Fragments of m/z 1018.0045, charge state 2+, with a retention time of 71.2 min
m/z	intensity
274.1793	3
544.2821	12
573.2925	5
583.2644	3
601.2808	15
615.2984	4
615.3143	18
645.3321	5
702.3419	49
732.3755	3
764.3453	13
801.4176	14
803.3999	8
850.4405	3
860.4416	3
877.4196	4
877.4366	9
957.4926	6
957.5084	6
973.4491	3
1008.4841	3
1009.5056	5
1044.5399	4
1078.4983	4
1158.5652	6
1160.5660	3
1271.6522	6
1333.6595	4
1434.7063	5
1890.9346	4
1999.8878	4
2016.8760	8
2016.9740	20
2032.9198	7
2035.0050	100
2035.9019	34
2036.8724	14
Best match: AATDEIYINSGVVSPDEVR
Posterior probability: 90%
Chemical formula: C87H139N23O33
Calculated mass: 2033.9906 Da
Share of listed intensity explained: 63%
Cleavages seen: 8 of 18
Residues the ladder does not order: A1-I6, G11-V12, P15-R19
Ion assignments:
ion	m/z
b6-H2O	583.2644
b6	601.2808
y5	615.3143
y6	702.3419
b7	764.3453
y7	801.4176
b8	877.4366
y9	957.4926
b9-H2O	973.4491
prec-NH3(2+)	1009.5056
y10	1044.5399
b10	1078.4983
y11	1158.5652
y12	1271.6522
b13	1333.6595
y13	1434.7063
prec	2035.0050

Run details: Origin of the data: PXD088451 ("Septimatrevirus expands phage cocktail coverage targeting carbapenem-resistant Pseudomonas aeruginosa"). For digestion, trypsin was used. The instrument was timsTOF HT.